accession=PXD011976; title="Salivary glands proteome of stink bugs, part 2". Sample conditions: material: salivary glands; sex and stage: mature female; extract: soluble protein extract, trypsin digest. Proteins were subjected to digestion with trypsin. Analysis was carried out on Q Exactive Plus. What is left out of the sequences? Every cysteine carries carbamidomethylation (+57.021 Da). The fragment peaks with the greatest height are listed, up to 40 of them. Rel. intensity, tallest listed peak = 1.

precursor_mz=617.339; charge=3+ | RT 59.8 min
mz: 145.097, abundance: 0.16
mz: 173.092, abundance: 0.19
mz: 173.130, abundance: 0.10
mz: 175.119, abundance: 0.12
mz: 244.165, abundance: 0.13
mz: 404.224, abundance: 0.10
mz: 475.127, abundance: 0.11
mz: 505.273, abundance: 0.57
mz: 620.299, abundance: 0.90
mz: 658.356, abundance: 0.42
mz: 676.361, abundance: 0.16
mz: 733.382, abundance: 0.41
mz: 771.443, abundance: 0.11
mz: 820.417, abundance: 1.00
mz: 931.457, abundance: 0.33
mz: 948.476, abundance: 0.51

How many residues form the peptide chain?
It contains 17 residues.

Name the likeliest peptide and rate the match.
TATFAIAILQSLDTQTR
Certainty: 99%

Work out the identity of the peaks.
145.10 a2, 173.09 b2, 175.12 y1, 404.22 y3, 505.27 y4, 620.30 y5, 658.36 b7-H2O, 676.36 b7, 733.38 y6, 771.44 b8-H2O, 820.42 y7, 931.46 y8-NH3, 948.48 y8